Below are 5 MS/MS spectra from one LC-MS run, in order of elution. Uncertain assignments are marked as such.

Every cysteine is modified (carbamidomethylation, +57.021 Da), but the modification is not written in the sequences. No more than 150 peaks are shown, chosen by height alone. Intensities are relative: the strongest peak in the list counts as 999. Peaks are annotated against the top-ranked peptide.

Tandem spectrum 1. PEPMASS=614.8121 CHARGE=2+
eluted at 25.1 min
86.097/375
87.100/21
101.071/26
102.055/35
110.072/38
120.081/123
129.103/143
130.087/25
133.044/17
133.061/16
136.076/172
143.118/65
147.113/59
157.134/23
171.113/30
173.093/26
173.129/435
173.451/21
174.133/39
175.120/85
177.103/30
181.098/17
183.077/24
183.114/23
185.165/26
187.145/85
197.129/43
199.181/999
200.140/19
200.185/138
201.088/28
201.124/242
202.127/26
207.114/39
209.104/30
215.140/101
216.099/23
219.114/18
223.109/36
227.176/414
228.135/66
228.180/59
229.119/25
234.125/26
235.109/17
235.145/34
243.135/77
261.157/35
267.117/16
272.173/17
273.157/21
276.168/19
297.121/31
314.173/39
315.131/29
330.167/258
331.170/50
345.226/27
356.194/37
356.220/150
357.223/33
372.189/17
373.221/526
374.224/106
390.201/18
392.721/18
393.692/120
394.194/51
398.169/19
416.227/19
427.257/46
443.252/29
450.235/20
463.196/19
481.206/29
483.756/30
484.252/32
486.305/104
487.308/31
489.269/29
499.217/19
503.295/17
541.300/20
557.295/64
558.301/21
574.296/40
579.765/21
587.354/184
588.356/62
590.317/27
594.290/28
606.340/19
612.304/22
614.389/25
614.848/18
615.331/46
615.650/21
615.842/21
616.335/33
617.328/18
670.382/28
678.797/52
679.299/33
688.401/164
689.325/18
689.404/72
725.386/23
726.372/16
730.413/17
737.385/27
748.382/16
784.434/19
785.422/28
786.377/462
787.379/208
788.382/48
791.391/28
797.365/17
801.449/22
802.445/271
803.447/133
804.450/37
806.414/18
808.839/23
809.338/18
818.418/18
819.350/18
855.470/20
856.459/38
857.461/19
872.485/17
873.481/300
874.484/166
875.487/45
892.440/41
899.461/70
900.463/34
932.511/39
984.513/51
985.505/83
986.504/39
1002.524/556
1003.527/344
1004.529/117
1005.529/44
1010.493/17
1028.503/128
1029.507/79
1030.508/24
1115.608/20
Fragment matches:
175.120,y1
345.226,y3
574.296,y5
689.325,y6
786.377,y7
393.692,y7^2
899.461,y8
450.235,y8^2
1028.503,y9
201.124,b2
330.167,b3
443.252,b4
1010.493,y9-H2O
183.114,b2-H2O
173.129,a2
86.097,imm L/I
102.055,imm E
87.100,imm L/I M+1
174.133,a2 M+1
202.127,b2 M+1
331.170,b3 M+1
394.194,y7^2 M+1
787.379,y7 M+1
788.382,y7 M+2
900.463,y8 M+1
1029.507,y9 M+1
1030.508,y9 M+2
Candidates:
1. TVELPN(+0.98)NDAVR (prob. 95%)
Molecular formula: C51H85N15O20; Calculated monoisotopic mass: 1227.6095 Da; Observed mass: 1227.610 Da

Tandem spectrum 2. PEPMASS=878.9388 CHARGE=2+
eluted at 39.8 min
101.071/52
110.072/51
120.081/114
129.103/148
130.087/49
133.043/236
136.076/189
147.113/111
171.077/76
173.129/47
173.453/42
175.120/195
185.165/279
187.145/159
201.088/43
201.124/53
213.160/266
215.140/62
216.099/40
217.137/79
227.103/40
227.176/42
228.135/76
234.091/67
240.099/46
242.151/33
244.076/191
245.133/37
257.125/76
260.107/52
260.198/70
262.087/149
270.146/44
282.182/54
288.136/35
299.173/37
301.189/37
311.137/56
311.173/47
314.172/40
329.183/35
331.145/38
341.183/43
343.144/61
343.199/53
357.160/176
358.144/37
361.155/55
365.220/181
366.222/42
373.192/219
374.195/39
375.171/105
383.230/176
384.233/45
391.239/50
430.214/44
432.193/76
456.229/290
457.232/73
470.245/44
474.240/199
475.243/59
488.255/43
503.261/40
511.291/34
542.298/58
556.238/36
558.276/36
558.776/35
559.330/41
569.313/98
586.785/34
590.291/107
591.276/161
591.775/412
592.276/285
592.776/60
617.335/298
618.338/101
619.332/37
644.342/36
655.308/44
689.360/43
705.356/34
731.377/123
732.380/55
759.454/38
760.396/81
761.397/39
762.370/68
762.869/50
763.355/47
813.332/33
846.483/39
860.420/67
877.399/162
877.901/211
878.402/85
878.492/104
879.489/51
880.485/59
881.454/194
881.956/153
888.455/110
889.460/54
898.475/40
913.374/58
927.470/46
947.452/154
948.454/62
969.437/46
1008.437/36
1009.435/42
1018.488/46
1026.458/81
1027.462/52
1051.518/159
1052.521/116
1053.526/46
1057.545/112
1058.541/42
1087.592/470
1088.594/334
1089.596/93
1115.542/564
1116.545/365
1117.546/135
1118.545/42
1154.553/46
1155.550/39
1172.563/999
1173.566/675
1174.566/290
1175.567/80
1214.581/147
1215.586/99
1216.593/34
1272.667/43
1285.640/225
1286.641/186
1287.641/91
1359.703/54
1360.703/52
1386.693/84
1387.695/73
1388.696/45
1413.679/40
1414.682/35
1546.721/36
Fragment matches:
175.120,y1
503.261,y4
590.291,y5
689.360,y6
760.396,y7
888.455,y8
1051.518,y9
1214.581,y10
1413.679,y12
215.140,b2
343.199,b3
542.298,b5
705.356,b6
762.370,y13-H2O^2
187.145,a2
101.071,imm Q
136.076,imm Y
761.397,y7 M+1
762.869,y13-H2O^2 M+1
889.460,y8 M+1
1052.521,y9 M+1
1053.526,y9 M+2
1215.586,y10 M+1
1216.593,y10 M+2
1414.682,y12 M+1
Candidates:
1. TIQQAYYQAVSAQER picked at isotope +1 (prob. 99%)
Molecular formula: C76H118N22O26; Calculated monoisotopic mass: 1754.8588 Da; Observed mass: 1755.863 Da (M+1 peak)

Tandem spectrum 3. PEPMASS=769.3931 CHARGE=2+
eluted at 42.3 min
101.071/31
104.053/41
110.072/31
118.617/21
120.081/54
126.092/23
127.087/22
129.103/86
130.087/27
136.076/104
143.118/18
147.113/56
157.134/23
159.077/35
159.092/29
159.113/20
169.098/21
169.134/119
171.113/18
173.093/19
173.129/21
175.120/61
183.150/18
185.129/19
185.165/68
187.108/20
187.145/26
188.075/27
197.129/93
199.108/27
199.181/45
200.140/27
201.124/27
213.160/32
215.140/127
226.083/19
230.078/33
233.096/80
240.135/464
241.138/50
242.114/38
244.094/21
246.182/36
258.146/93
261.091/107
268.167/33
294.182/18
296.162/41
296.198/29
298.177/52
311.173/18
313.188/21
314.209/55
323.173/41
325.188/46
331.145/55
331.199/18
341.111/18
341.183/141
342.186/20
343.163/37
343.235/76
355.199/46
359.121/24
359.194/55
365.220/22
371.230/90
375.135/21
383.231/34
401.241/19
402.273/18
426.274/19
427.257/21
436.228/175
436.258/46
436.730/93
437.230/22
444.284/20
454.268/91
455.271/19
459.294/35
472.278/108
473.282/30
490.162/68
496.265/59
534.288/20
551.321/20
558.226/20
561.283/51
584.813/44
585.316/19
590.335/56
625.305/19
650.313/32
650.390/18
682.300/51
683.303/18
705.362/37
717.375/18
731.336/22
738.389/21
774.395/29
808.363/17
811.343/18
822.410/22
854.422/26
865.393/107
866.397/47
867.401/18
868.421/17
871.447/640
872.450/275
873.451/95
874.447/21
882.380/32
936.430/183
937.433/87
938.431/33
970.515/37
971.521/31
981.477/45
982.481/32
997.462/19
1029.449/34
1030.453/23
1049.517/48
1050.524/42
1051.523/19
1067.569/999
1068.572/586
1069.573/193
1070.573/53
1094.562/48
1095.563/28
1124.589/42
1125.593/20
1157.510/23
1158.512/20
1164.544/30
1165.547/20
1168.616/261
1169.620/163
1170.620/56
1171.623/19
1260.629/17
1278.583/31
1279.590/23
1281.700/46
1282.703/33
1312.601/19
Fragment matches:
175.120,y1
496.265,y4
625.305,y5
738.389,y6
981.477,y8
1094.562,y9
331.145,b3
101.071,imm Q
104.053,imm M
110.072,imm H
982.481,y8 M+1
1095.563,y9 M+1
Candidates:
1. AMQIINELEPHSR (prob. 65%)
2. anything else (prob. 35%)
Observed mass: 1536.772 Da

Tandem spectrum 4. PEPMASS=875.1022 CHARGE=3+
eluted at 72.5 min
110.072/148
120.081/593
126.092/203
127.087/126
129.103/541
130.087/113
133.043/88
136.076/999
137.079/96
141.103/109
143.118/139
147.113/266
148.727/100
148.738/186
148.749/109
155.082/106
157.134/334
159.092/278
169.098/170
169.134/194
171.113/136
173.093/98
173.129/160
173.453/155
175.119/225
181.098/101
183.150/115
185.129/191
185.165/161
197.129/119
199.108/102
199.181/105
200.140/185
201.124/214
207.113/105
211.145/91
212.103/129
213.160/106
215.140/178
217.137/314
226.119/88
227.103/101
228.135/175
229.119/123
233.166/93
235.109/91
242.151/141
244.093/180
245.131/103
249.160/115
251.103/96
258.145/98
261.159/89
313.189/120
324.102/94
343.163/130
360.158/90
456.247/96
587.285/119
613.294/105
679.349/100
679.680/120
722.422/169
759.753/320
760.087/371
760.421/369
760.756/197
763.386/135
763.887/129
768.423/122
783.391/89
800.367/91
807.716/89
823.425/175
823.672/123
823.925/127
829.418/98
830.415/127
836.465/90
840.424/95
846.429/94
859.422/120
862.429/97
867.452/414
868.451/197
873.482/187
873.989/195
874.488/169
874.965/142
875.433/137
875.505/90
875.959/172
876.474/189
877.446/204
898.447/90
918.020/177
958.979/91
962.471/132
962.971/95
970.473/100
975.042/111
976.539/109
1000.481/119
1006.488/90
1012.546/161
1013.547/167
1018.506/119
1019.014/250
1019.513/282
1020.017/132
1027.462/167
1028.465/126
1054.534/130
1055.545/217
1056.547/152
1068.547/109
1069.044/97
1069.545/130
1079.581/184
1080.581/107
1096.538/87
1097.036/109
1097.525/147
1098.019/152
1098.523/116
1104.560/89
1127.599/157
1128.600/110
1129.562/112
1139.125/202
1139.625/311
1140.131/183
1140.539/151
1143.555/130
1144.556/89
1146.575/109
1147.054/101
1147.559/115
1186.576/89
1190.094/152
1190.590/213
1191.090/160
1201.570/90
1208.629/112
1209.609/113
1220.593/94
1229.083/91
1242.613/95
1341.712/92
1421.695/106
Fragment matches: no assignments
Candidates: unknown
Observed mass: 2622.285 Da

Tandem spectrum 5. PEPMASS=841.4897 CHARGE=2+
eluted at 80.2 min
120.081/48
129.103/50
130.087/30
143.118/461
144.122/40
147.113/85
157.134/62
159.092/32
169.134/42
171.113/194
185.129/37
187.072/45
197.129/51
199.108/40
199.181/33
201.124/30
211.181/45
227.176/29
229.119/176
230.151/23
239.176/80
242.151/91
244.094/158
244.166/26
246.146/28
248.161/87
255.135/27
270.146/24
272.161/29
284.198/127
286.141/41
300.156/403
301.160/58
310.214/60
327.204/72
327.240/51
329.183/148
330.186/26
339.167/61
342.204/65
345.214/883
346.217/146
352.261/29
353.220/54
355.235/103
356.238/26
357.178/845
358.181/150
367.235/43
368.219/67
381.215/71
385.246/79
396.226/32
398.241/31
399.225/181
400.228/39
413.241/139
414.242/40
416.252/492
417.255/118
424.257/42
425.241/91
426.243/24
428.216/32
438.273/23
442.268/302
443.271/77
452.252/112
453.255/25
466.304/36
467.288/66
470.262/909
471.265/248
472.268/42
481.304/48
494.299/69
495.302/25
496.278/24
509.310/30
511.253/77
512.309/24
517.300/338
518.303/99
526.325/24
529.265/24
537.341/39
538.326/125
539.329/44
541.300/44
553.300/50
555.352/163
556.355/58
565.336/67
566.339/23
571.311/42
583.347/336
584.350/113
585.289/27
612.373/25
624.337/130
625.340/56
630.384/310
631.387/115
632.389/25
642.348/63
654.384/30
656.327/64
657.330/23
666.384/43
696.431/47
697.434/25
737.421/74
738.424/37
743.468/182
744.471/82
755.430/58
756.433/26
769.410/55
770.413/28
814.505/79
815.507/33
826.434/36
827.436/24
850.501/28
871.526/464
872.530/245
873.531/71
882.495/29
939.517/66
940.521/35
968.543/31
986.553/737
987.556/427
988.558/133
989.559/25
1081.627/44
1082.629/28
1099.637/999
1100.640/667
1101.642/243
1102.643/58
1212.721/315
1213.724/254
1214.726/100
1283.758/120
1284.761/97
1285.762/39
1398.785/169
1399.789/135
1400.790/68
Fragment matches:
147.113,y1
248.161,y2
345.214,y3
416.252,y4
517.300,y5
630.384,y6
743.468,y7
814.505,y8
871.526,y9
986.553,y10
1099.637,y11
1212.721,y12
1283.758,y13
1398.785,y14
171.113,b2
284.198,b3
399.225,b4
470.262,b5
583.347,b6
696.431,b7
939.517,b10
129.103,y1-H2O
130.087,y1-NH3
230.151,y2-H2O
327.204,y3-H2O
398.241,y4-H2O
612.373,y6-H2O
968.543,y10-H2O
1081.627,y11-H2O
381.215,b4-H2O
452.252,b5-H2O
565.336,b6-H2O
143.118,a2
442.268,a5
555.352,a6
157.134,internal-AI-CO
185.129,internal-AI
187.072,internal-DA
199.108,internal-PT
199.181,internal-II-CO
201.124,internal-ID-CO
227.176,internal-II
229.119,internal-ID
242.151,internal-GAI
244.094,internal-DGA
270.146,internal-TAP
286.141,internal-LDG
300.156,internal-IDA
342.204,internal-IID
355.235,internal-GAIL
357.178,internal-LDGA
413.241,internal-IIDA
144.122,a2 M+1
301.160,internal-IDA M+1
346.217,y3 M+1
356.238,internal-GAIL M+1
358.181,internal-LDGA M+1
400.228,b4 M+1
414.242,internal-IIDA M+1
417.255,y4 M+1
443.271,a5 M+1
453.255,b5-H2O M+1
471.265,b5 M+1
472.268,b5 M+2
518.303,y5 M+1
556.355,a6 M+1
566.339,b6-H2O M+1
584.350,b6 M+1
631.387,y6 M+1
632.389,y6 M+2
697.434,b7 M+1
744.471,y7 M+1
815.507,y8 M+1
872.530,y9 M+1
873.531,y9 M+2
940.521,b10 M+1
987.556,y10 M+1
988.558,y10 M+2
989.559,y10 M+3
1082.629,y11-H2O M+1
1100.640,y11 M+1
1101.642,y11 M+2
1102.643,y11 M+3
1213.724,y12 M+1
1214.726,y12 M+2
1284.761,y13 M+1
1285.762,y13 M+2
1399.789,y14 M+1
1400.790,y14 M+2
Candidates:
1. GIIDAILDGAILTAPTK (prob. 75%)
2. anything else (prob. 25%)
Observed mass: 1680.965 Da

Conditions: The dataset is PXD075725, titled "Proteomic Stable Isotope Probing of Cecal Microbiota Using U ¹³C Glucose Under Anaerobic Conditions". Proteins extracted from anaerobic cultures, FASP trypsin digestion (30 kDa filters), desalted; 1 µg peptides on XSelect CSH C18 nanoLC, 90 min gradient, Orbitrap Fusion DDA, HCD MS2 at 30,000 resolution, 5 m/z isolation window. The sample: organism: mouse cecal microbiota; treatment: 100% U-13C glucose labelling; medium: deoxygenated M9 medium with 0.3 g/L sodium thioglycolate; setting: anaerobic incubation. The enzyme used for digestion was trypsin. Precursors were fragmented using HCD; instrument: Orbitrap Fusion Lumos.